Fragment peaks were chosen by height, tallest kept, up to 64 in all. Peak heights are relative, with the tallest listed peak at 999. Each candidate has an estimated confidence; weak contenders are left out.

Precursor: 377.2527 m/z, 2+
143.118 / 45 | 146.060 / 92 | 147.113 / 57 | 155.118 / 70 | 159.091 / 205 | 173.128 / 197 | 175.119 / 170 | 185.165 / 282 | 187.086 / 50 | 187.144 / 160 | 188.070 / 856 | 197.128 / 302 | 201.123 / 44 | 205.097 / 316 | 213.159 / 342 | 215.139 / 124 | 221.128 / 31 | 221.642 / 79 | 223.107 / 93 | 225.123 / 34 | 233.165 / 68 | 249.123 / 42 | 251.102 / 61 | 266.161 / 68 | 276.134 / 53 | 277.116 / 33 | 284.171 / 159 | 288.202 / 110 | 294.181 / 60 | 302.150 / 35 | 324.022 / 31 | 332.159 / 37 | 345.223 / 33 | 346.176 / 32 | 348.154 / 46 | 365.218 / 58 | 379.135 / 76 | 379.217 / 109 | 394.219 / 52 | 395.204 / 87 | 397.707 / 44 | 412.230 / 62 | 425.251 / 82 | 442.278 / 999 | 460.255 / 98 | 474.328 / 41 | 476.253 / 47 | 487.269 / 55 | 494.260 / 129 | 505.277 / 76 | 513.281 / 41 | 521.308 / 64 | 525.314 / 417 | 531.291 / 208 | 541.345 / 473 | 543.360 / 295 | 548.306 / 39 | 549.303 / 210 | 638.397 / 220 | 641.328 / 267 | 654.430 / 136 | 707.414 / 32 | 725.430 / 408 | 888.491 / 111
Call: VLVPGIR
Certainty: moderate, 80%
Next best: VLVPGLR - very low, 15%
I/L variants: identical fragment masses.
Fragment matches, assuming the first:
mz,ion
175.119,y1+
185.165,a2+
213.159,b2+
221.642,y4++
288.202,y2+
345.223,y3+
425.251,y4-NH3+
442.278,y4+
541.345,y5+
654.430,y6+

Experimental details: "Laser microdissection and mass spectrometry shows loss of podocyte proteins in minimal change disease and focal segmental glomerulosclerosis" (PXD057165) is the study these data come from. The sample derives from Homo sapiens. Sample details: material: kidney glomeruli (laser-microdissected, FFPE biopsy); clinical group: membranous nephropathy. Digestion protease: trypsin. The mass spectrometer used for acquisition was Q Exactive.